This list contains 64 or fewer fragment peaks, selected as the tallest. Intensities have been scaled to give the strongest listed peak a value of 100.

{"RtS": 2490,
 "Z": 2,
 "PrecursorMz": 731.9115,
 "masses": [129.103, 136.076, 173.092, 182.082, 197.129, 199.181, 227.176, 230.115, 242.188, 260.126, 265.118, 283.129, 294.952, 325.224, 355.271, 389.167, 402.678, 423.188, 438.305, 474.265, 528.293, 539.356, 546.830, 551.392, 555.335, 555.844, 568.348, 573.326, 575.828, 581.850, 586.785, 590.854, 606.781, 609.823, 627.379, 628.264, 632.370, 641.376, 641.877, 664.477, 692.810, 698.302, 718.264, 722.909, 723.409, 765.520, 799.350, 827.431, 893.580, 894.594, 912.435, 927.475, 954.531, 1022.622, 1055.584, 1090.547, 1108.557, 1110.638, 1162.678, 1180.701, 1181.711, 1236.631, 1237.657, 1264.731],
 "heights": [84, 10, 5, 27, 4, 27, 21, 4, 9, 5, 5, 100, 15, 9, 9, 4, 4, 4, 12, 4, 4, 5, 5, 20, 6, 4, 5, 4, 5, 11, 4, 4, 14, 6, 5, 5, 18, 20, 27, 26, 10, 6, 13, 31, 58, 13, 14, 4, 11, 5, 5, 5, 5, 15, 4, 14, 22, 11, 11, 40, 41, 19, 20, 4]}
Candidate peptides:
1. IIKPVLTQESATY (99%)
Elemental formula: C67H111N15O21
Theoretical neutral mass: 1461.8079 Da
Cleavages seen: 10 of 12
Neutral mass: 1461.808 Da
Peak assignments:
136.076  immonium Y
173.092  AT internal
182.082  y1
197.129  PV internal
199.181  a2
227.176  b2
230.115  TQ internal
242.188  IK internal
260.126  SAT internal
265.118  y2-H2O
283.129  y2
325.224  KPV internal
355.271  b3
389.167  ESAT internal
423.188  y4-H2O
438.305  IKPV internal
551.392  b5
555.335  b10++
581.850  b11-H2O++
590.854  b11++
609.823  y11-H2O++
632.370  b12-H2O++
641.376  b12++
641.877  b12++ isotope
664.477  b6
698.302  y6
722.909  precursor-H2O++
723.409  precursor-NH3++
765.520  b7
799.350  y7
893.580  b8
912.435  y8
1022.622  b9
1090.547  y10-H2O
1108.557  y10
1162.678  b11-H2O
1180.701  b11
1181.711  b11 isotope
1264.731  b12-NH3

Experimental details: The origin of the sample is Homo sapiens. For these spectra the fragmentation method was HCD.